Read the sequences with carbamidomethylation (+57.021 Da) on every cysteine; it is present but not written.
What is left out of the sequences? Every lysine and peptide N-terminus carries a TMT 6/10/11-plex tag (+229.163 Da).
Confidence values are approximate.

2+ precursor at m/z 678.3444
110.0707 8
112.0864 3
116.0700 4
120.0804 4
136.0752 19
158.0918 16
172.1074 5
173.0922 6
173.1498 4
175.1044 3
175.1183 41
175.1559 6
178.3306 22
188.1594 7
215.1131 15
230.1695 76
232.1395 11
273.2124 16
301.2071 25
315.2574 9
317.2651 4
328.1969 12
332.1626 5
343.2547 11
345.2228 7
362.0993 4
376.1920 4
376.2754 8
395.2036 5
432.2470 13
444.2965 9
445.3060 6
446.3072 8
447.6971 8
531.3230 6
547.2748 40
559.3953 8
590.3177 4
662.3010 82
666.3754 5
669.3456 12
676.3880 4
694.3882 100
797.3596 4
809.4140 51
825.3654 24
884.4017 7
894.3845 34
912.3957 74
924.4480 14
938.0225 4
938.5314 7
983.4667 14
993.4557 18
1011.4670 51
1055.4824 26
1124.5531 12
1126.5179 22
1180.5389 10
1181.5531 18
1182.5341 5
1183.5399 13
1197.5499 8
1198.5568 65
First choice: AMDDYSVIGR
Estimated confidence: 99%
Error: -0.8 ppm
Share of listed intensity explained: 73%
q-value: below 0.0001
Protein match: Selenocysteine-specific elongation factor (EEFSEC, P57772)
Observed mass: 1354.674 Da
Stretches of unproven order: none
Marked peaks:
175.1183	y1 +R
232.1395	y2 +G
345.2228	y3 +I
444.2965	y4 +V
531.3230	y5 +S
694.3882	y6 +Y
809.4140	y7 +D
924.4480	y8 +D
1055.4824	y9 +M
301.2071	b1 +A
432.2470	b2 +M
547.2748	b3 +D
662.3010	b4 +D
825.3654	b5 +Y
912.3957	b6 +S
1011.4670	b7 +V
1124.5531	b8 +I
158.0918	y1-NH3
215.1131	y2-NH3
328.1969	y3-NH3
894.3845	b6-H2O
993.4557	b7-H2O
273.2124	a1
884.4017	a6
983.4667	a7
669.3456	parent-H2O++
362.0993	int. MDD
112.0864	immonium R-NH3
136.0752	immonium Y
230.1695	intact tag

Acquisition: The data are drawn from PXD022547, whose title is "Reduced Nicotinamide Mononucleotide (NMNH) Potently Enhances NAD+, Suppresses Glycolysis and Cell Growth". This sample is of Homo sapiens origin. Conditions of this sample: material: cultured cells. The digestion used trypsin. Acquisition details: instrument Orbitrap Fusion Lumos, fragmentation HCD.